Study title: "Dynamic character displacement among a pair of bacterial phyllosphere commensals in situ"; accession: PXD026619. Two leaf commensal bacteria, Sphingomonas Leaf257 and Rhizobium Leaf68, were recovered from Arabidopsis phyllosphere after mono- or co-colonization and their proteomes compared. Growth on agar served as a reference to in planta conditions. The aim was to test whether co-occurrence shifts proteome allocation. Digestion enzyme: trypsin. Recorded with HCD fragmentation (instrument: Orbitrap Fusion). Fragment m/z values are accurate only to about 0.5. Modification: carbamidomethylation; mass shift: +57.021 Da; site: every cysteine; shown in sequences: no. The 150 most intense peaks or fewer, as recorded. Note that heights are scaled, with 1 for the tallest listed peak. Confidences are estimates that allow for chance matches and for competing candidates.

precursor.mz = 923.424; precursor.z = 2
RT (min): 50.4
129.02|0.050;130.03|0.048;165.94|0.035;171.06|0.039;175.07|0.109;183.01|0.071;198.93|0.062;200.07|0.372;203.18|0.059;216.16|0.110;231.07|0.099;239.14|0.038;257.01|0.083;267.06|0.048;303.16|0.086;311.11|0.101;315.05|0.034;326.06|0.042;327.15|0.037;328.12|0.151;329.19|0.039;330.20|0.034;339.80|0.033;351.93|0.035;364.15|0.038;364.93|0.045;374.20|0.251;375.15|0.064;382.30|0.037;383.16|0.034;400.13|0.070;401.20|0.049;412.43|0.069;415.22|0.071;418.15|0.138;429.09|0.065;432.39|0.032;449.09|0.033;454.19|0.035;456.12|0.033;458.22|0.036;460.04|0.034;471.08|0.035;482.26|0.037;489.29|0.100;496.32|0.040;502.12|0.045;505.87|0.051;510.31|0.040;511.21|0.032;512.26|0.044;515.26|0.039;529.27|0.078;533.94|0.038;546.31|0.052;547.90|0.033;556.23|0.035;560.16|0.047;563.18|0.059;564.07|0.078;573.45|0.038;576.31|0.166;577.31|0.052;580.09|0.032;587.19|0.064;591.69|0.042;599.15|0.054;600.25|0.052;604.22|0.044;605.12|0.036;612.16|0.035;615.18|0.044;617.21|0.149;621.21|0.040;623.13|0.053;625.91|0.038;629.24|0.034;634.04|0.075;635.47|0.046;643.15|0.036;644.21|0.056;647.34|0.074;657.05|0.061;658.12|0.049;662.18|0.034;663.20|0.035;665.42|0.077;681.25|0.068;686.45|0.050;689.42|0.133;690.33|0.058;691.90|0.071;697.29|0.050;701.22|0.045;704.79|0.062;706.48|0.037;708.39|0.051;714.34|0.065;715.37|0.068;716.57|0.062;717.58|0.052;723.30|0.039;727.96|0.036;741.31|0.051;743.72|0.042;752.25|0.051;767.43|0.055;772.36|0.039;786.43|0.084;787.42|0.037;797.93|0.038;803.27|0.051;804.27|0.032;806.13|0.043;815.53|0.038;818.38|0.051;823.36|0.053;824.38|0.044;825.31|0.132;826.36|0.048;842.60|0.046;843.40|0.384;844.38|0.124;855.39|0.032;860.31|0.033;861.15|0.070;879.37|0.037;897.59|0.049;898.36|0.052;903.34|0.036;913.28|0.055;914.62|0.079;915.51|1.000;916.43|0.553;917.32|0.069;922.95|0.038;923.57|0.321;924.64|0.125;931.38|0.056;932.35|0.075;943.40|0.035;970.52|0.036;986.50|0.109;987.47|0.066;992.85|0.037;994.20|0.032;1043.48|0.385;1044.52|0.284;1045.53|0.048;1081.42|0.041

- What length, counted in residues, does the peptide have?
  17 residues.

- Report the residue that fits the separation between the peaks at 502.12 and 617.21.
  Here the gap is 115.09, a match for aspartate (D) with its residue mass of 115.03.

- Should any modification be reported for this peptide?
  Nope.

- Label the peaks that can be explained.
  y1 175.07 | y2 303.16 | y3 374.20 | y4 489.29 | y5 576.31 | y6 689.42 | y7 818.38 | y8 915.51 | y9 986.50 | y10 1043.48 | b2 200.07 | b3 328.12 | b4 415.22 | b5 502.12 | b6 617.21 | b7 803.27 | b8 860.31 | b9 931.38 | b3-NH3 311.11 | b7-NH3 786.43 | b8-NH3 843.40 | y3 isotope 375.15 | y5 isotope 577.31 | y6 isotope 690.33 | b7-NH3 isotope 787.42 | b7 isotope 804.27 | b8-NH3 isotope 844.38 | y8 isotope 916.43 | y9 isotope 987.47 | y10 isotope 1044.52

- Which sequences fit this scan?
  AQQSSDWGAPELSDAQR
Estimated probability: 99%